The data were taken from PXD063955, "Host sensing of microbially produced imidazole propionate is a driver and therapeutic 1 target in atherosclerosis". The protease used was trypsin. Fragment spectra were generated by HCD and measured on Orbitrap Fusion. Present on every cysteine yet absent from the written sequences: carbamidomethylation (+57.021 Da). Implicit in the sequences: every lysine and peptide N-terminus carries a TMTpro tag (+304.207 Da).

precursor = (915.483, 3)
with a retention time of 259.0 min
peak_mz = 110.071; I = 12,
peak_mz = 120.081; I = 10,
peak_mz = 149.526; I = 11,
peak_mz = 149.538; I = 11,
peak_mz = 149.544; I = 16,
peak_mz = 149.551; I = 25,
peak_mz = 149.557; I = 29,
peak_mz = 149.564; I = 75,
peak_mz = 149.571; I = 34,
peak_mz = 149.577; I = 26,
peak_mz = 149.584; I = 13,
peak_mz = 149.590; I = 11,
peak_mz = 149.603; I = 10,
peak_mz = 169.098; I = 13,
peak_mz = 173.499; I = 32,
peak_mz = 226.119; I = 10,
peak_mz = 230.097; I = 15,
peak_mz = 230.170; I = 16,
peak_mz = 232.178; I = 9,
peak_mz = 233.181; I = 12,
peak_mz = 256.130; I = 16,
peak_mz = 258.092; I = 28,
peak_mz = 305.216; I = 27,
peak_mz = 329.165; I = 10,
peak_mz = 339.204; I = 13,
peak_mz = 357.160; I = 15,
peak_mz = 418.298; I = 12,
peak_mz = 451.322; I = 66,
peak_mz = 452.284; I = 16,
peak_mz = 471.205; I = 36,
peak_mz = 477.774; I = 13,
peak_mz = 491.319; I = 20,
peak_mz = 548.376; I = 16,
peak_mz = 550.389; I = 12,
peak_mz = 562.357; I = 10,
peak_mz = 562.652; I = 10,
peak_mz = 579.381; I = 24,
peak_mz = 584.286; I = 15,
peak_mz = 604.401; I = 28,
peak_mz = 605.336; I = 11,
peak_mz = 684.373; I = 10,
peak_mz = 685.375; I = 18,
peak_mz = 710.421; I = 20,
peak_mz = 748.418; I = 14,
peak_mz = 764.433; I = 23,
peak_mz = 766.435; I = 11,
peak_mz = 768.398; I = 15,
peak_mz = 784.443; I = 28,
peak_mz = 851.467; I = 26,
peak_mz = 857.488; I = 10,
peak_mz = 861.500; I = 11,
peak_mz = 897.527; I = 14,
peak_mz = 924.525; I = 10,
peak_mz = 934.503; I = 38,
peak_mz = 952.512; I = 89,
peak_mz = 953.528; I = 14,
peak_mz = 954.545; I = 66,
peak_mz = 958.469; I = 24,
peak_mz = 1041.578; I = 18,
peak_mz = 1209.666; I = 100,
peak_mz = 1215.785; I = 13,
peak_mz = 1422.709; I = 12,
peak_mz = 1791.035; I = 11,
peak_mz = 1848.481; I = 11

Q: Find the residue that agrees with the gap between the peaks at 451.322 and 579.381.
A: For a gap of 128.059, the match is glutamine (Q), with residue mass 128.059.

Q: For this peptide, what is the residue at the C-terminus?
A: K (lysine).

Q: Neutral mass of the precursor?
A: Taking the proton mass 1.00728 off the m/z and then multiplying by 3 gives 2743.427 Da.

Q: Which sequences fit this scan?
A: SVLCSTPCVNIPASPFMQK
Posterior probability: 99%

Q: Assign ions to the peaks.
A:
y1: 451.322
y2: 579.381
y3: 710.421
y4: 857.488
y5: 954.545
y5++: 477.774
y6: 1041.578
y8: 1209.666
y8++: 605.336
b2: 491.319
b3: 604.401
b4: 764.433
b5: 851.467
b6: 952.512
b10: 1422.709
y2-NH3: 562.357
b6-H2O: 934.503
internal PA: 169.098
internal PC-CO: 230.097
internal PAS: 256.130
internal PC: 258.092
internal PCV: 357.160
internal PCVN: 471.205
internal PCVNI: 584.286
imm. F: 120.081
intact tag: 305.216

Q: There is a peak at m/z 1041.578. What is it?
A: Peak at m/z 1041.578, assigned y6: the last 6 residues (SPFMQK), charge 1+.